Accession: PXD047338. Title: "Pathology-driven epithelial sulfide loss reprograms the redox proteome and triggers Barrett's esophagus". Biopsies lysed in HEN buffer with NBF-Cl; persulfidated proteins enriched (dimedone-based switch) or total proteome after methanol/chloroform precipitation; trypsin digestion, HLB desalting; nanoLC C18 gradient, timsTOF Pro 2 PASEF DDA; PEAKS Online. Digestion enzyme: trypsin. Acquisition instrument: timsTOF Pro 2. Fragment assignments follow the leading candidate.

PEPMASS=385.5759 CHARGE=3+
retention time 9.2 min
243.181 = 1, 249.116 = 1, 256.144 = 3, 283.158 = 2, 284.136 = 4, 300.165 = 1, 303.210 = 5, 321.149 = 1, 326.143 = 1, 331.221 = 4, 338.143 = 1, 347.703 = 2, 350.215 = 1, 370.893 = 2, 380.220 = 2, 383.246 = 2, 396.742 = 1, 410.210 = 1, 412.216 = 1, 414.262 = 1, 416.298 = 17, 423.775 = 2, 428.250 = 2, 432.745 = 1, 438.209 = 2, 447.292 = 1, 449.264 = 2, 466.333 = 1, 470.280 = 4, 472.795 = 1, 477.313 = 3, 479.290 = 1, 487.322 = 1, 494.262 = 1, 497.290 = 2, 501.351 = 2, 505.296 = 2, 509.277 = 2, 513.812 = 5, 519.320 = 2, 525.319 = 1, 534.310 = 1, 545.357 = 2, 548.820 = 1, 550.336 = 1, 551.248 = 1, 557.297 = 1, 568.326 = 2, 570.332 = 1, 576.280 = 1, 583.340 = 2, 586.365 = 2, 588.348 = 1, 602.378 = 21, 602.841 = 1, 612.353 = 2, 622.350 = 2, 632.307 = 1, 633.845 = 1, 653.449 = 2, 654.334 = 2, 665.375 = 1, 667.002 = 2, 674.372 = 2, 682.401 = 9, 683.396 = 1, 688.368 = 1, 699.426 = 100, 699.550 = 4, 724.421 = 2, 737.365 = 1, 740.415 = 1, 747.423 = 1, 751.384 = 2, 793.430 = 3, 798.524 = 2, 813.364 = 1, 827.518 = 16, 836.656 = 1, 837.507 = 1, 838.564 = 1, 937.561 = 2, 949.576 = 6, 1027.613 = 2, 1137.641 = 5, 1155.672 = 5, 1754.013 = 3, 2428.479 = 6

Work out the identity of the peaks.
ion	m/z
PW-CO internal	256.144
PW internal	284.136
y2	303.210
y5++	350.215
y6++	414.262
y3	416.298
y8-NH3++	505.296
y8++	513.812
y4	602.378
y5-NH3	682.401
y5	699.426
y6	827.518

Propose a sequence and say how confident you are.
{"KAQKPWLKR": "99%"}